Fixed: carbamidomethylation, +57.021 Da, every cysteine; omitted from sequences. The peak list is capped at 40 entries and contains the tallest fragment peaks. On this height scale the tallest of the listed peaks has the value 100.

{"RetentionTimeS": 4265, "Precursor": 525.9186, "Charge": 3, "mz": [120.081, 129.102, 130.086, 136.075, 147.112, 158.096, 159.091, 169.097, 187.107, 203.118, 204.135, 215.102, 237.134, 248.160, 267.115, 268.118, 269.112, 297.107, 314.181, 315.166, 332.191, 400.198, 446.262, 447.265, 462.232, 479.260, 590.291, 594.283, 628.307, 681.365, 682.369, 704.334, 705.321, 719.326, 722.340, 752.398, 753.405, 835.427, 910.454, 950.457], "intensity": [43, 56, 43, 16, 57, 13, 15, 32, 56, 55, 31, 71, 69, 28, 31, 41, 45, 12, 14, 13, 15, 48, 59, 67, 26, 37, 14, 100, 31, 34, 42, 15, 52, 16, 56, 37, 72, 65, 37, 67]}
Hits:
1) VHYLDQTEQWEK - confident, 99%
PTMs: none
Mass error: -1.6 ppm
Intensity explained: 24%
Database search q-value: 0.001
Neutral mass: 1574.734 Da
Termini: one end was not made by the enzyme
Order not fixed by the main ion series: V1-H2, L4-D5, Q6-T7, W10-E11
Labelled peaks: 147.112: y1 +K, 462.232: y3 +WE, 590.291: y4 +Q, 719.326: y5 +E, 237.134: b2 +VH, 400.198: b3 +Y, 628.307: b5 +LD, 129.102: y1-H2O, 130.086: y1-NH3, 136.075: Y immonium, 159.091: W immonium

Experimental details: Cleaved with trypsin. Measured on Q Exactive Plus.